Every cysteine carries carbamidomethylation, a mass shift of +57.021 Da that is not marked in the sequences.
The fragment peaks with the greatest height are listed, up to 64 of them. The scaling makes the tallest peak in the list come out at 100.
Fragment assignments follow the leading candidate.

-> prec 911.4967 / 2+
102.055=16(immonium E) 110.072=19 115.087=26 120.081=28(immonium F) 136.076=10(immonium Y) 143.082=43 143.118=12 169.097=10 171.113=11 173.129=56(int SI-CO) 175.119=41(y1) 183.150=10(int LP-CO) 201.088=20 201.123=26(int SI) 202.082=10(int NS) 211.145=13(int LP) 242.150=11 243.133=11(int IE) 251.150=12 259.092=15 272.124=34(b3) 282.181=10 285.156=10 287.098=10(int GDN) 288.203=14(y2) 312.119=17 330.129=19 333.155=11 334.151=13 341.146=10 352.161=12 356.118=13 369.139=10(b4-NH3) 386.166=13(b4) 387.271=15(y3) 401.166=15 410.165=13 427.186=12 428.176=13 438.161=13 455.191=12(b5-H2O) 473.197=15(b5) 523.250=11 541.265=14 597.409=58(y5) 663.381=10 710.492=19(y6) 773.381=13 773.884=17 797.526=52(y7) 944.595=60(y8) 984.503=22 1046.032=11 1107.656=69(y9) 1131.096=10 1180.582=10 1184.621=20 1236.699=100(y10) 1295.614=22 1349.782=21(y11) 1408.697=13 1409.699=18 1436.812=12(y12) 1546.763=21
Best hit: VGDNSIEYFSLPIVLR (90%)
Chemical formula: C84H132N20O25
Error: +6.4 ppm
Share of listed intensity explained: 56%
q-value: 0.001
Protein match: Malate dehydrogenase, peroxisomal (MDH3, P32419)
Protein's organism: Saccharomyces cerevisiae
Cleavage: one end was not made by the enzyme
Residues whose order the peaks leave open: V1-D3, P12-I13

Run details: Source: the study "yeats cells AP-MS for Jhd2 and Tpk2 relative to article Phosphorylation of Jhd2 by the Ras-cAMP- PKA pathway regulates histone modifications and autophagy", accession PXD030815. Organism of origin: Saccharomyces cerevisiae. Experimental condition: material: affinity-purified protein complexes from cell lysate; medium: YPD rich medium; time: grown to OD600 1.0; extract: anti-FLAG or IgG bead affinity purification, on-bead trypsin digest. Enzyme: trypsin. The spectra come from Q Exactive HF, and fragmentation was by HCD.